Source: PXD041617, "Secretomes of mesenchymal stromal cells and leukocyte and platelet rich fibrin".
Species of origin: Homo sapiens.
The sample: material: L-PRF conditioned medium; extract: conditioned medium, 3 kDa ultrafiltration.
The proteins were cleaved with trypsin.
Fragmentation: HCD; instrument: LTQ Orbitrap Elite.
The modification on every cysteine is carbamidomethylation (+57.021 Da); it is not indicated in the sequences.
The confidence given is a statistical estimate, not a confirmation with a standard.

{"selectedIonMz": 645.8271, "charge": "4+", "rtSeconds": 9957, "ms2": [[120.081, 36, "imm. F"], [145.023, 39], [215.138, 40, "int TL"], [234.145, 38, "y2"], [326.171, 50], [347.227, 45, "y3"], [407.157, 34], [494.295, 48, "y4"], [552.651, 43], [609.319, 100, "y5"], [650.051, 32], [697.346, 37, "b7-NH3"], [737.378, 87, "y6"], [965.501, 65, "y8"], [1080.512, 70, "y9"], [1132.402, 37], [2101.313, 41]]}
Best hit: SANTQLVLETLAQMDDLQDFLSK 0.90
Modifications: none
Formula: C111H182N28O40S
Monoisotopic mass: 2579.2789 Da
Matched intensity: 67%
Bond coverage: 7 of 22
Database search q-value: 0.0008
Organism: Homo sapiens
Observed mass: 2579.279 Da
Order not fixed by the main ion series: S1-M14, D16-L17, S22-K23